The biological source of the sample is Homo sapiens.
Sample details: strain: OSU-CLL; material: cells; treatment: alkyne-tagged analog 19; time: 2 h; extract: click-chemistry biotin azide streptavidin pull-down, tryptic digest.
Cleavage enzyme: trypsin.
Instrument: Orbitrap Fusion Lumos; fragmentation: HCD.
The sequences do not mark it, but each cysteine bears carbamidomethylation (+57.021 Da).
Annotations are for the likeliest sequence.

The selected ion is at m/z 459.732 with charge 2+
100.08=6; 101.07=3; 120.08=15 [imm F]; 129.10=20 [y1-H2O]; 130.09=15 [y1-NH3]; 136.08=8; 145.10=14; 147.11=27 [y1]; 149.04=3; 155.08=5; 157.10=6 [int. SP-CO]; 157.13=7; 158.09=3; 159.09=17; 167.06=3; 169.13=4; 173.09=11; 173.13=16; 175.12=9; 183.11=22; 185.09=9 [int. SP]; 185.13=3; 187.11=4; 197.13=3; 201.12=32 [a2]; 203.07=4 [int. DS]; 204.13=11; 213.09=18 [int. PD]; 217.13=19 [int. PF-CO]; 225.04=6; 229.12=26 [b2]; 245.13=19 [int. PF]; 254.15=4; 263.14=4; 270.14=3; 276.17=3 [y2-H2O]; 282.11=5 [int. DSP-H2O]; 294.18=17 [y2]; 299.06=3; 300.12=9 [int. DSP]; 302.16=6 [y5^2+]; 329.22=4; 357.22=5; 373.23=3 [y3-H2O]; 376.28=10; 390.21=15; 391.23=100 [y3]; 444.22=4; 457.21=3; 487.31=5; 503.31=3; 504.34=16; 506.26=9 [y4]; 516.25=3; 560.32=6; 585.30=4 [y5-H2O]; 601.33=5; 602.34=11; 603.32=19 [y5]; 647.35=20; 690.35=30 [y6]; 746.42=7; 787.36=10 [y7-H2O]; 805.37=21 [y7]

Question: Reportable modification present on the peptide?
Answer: No reportable modification.

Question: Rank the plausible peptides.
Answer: LDSPDPFK
Match confidence: 0.99

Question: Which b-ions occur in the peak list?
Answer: b2.

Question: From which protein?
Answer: Epidermal growth factor receptor substrate 15 (EPS15, P42566), residues 794 to 801.

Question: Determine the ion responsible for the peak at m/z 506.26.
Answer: Assignment for m/z 506.26: y4, i.e. the last 4 residues (DPFK), charge 1+.

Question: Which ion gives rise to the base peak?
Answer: m/z: 391.23 | Ion: y3 | Description: the last 3 residues (PFK), charge 1+